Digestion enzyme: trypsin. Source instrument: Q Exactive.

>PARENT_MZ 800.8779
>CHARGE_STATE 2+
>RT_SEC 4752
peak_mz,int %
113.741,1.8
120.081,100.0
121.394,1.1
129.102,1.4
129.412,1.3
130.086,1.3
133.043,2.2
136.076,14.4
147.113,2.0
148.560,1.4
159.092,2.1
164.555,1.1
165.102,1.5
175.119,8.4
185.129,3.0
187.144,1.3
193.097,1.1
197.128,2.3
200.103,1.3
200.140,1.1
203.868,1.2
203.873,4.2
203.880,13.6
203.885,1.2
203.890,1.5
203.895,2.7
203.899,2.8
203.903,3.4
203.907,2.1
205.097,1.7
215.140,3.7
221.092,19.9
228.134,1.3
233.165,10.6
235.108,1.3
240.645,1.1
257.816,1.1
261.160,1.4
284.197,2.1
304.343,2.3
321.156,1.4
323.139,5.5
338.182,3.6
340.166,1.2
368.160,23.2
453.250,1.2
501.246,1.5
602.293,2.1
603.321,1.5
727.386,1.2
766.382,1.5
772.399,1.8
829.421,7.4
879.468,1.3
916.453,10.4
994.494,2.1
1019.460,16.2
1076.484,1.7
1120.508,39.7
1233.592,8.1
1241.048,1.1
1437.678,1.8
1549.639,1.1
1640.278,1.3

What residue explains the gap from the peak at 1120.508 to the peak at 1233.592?
Gap 113.084: leucine or isoleucine (L/I), residue mass 113.084.

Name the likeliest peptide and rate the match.
YGFITCSGGLTYYR [0.99]

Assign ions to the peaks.
* 120.08 = Imm-F
* 136.08 = Imm-Y
* 175.12 = y1
* 187.14 = int IT-28
* 193.10 = a2
* 197.13 = int IT-18
* 205.10 = int GF
* 215.14 = int IT
* 221.09 = b2
* 228.13 = int GGL
* 233.17 = int FI-28
* 261.16 = int FI
* 321.16 = y2-17
* 338.18 = y2
* 340.17 = a3
* 368.16 = b3
* 501.25 = y3
* 602.29 = y4
* 772.40 = y6
* 829.42 = y7
* 916.45 = y8
* 1019.46 = y9
* 1120.51 = y10
* 1233.59 = y11
* 1437.68 = y13